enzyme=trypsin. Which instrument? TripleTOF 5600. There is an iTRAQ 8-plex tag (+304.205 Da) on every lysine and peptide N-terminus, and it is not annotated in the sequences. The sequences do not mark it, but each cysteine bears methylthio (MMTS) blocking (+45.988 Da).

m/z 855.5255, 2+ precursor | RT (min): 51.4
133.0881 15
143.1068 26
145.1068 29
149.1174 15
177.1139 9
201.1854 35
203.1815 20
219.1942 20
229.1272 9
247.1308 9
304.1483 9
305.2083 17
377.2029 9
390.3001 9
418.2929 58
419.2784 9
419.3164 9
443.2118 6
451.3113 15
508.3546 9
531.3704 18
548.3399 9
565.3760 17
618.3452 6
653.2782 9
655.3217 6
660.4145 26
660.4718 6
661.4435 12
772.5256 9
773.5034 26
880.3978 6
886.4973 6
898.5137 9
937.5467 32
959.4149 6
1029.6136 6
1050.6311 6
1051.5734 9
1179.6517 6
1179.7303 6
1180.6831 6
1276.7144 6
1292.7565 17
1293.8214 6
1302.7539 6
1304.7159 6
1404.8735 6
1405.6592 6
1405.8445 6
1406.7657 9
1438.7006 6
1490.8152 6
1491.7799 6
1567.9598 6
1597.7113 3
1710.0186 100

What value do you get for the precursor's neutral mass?
1709.036 Da, where the mass equals 2 times (m/z − 1.00728).

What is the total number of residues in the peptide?
It contains 9 residues.

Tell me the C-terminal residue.
Lysine (K)

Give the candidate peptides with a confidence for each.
{"IIELPFQNK": "98%"}

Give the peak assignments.
mz,ion
305.2083,intact tag
390.3001,a1
418.2929,b1
451.3113,y1
531.3704,b2
548.3399,y2-NH3
660.4145,b3
773.5034,b4
937.5467,y5
1050.6311,y6
1179.6517,y7
1292.7565,y8
1710.0186,p

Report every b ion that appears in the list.
b1, b2, b3 and b4.

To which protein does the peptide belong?
Serpin B5 (SERPINB5, P36952), residues 216 to 224.

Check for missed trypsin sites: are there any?
The peptide contains none.